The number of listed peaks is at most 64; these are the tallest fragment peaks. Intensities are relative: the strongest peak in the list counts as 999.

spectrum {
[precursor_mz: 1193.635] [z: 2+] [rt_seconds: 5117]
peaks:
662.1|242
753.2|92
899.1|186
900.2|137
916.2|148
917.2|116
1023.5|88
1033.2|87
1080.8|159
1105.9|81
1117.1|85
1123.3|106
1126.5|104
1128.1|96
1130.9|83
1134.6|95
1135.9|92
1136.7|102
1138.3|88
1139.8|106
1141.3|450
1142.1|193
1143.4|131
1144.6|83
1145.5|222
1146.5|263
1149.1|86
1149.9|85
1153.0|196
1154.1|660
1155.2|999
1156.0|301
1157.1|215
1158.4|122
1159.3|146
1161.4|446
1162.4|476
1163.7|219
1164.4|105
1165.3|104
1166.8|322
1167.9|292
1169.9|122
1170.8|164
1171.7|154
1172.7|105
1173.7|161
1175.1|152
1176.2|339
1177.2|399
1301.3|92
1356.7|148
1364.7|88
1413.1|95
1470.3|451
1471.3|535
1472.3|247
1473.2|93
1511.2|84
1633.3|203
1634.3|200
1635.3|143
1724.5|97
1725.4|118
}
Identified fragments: y_6 662.1, b_7 753.2, b_8 916.2, b_10 1126.5, y_10-H2O 1143.4, y_10-H2O M+1 1144.6, y_10 1161.4, y_13 1470.3
Rank 1: LLLGENLYPLVEQLEPEM[+15.9949]AAK (90%)
PTMs: oxidation on M18; Molecular formula: C108H176N24O34S; Calculated mass: 2385.2502 Da; Matched intensity: 13%; Cleavages seen: 5 of 20; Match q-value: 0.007; Order not shown by the fragments: L1-L7, P9-L10, E12-E15, P16-K21

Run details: Cleaved with trypsin. Fragmentation | CID. Expect fragment mass errors of up to 0.5 m/z.